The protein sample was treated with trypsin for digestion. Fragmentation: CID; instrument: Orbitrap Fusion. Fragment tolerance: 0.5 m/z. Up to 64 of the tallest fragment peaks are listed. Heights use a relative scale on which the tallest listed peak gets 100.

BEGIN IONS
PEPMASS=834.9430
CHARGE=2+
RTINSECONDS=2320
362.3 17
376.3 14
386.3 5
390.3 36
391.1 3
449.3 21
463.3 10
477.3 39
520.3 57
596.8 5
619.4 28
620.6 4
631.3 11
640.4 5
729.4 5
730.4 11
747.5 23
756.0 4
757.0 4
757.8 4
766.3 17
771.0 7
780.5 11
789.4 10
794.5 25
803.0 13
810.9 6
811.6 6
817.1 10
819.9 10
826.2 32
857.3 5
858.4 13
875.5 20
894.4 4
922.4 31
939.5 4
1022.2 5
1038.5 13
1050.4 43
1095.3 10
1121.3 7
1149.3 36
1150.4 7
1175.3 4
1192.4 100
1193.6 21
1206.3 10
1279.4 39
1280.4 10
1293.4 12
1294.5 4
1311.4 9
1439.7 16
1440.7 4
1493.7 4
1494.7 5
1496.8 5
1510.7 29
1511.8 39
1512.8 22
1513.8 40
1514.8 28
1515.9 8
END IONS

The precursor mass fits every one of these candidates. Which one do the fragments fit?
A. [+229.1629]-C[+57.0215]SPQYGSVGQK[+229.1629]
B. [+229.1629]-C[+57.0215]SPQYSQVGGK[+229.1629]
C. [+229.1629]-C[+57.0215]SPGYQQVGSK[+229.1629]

Best fit: C

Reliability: 0.99
Marked peaks: 362.3 [a1]; 376.3 [y1]; 390.3 [b1]; 391.1 [b1 13C]; 449.3 [a2]; 463.3 [y2]; 477.3 [b2]; 520.3 [y3]; 596.8 [y9 2+]; 619.4 [y4]; 620.6 [y4 13C]; 631.3 [b4]; 640.4 [y10 2+]; 729.4 [y5-H2O]; 730.4 [y5-NH3]; 747.5 [y5]; 766.3 [a5]; 794.5 [b5]; 826.2 [p-H2O 2+]; 858.4 [y6-NH3]; 875.5 [y6]; 894.4 [a6]; 922.4 [b6]; 1038.5 [y7]; 1050.4 [b7]; 1149.3 [b8]; 1150.4 [b8 13C]; 1192.4 [y9]; 1193.6 [y9 13C]; 1206.3 [b9]; 1279.4 [y10]; 1280.4 [y10 13C]; 1293.4 [b10]; 1294.5 [b10 13C]